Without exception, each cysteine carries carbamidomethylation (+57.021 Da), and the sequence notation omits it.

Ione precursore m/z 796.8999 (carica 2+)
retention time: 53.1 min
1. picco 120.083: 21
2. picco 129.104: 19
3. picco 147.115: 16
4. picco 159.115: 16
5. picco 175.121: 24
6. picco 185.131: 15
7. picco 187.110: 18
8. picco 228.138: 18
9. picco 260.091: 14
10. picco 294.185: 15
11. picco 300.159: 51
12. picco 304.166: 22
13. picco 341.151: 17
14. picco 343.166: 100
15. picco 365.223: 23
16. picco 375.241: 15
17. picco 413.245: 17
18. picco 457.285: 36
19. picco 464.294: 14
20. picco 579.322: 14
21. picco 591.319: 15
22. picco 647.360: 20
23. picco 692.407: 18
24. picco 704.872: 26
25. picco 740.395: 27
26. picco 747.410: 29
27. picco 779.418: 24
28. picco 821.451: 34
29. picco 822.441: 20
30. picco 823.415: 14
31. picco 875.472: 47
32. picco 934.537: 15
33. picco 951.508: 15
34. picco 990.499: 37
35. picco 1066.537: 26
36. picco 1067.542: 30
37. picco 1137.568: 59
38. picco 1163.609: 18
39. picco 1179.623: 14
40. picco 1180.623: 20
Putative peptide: VSGDADNLELDVAFK (fairly high)
Mods: none; Theoretical neutral mass: 1591.7730 Da; Backbone bonds with an ion: 10 of 14; Organism: Carnobacterium maltaromaticum; Observed mass: 1591.785 Da; Order not fixed by the main ion series: V1-S2, G3-A5, D6-N7
Fragment assignments: 120.08: imm F, 129.10: y1-H2O, 147.12: y1, 159.12: a2, 187.11: b2, 260.09: int SGD, 294.19: y2, 341.15: b4-H2O, 343.17: int DNL, 365.22: y3, 464.29: y4, 579.32: y5, 692.41: y6, 821.45: y7, 934.54: y8, 1163.61: y10

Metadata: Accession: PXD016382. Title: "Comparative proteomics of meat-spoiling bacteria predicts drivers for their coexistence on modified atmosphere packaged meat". Sample conditions: material: bacterial cells; medium: meat simulation medium; time: exponential growth phase. The protease used was trypsin. Fragment spectra were generated by HCD and measured on Q Exactive HF-X.